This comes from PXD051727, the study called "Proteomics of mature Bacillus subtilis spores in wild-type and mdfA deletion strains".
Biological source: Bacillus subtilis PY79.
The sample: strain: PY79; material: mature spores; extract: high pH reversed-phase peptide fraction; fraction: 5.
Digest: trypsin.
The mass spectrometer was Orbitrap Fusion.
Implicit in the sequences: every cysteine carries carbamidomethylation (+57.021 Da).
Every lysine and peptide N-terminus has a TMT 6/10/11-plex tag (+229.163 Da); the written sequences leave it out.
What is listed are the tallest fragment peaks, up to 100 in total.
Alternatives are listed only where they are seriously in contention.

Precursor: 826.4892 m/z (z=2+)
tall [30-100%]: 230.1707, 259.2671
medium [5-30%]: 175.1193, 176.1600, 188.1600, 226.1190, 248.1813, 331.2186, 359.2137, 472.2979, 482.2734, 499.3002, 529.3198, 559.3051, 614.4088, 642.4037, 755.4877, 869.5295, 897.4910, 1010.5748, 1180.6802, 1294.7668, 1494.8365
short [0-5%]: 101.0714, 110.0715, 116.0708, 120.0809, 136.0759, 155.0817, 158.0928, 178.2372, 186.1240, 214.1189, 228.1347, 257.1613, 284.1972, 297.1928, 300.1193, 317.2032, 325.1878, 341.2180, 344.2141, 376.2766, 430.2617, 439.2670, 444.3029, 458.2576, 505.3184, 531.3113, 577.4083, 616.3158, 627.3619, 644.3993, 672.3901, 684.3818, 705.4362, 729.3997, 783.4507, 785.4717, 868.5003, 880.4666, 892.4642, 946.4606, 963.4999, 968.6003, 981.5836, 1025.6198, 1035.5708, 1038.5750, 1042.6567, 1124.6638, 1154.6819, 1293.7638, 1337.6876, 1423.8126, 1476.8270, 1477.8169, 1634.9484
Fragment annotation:
- 175.1193: y1+ +R
- 499.3002: y5+
- 627.3619: y6+ +Q
- 684.3818: y7+ +G
- 783.4507: y8+ +V
- 897.4910: y9+ +N
- 1010.5748: y10+ +I
- 1180.6802: y12+ +GI
- 1293.7638: y13+ +I
- 359.2137: b1+ +E
- 472.2979: b2+ +I
- 529.3198: b3+ +G
- 642.4037: b4+ +I
- 755.4877: b5+ +I
- 869.5295: b6+ +N
- 968.6003: b7+ +V
- 1025.6198: b8+ +G
- 158.0928: y1-NH3+
- 257.1613: y2-NH3+
- 482.2734: y5-NH3+
- 880.4666: y9-NH3+
- 331.2186: a1+
- 444.3029: a2+
- 614.4088: a4+
- 226.1190: PGA internal
- 228.1347: GAV internal
- 284.1972: IGI internal
- 325.1878: PGAV internal
- 341.2180: IIN internal
- 101.0714: immonium Q
- 230.1707: tag ion
- 1294.7668: y13+ isotope
Peptide: EIGIINVGQPGAVR [99%]
Chemical formula: C70[13C]4H127N20[15N]O21
Theoretical neutral mass: 1650.9620 Da
Precursor mass error: +1.1 ppm
Backbone bonds with an ion: 10 of 13
Protein: 4-deoxy-L-threo-5-hexosulose-uronate ketol-isomerase (kduI, P50843)
Location: 75-88
Probably mixed in: SPSDIYAQQFLR, charge 2, m/z 827.44; its peaks: b4+ 616.3158, b5+ 729.3997, b6+ 892.4642, b7+ 963.4999, y8+ 1038.5750, y11+ 1337.6876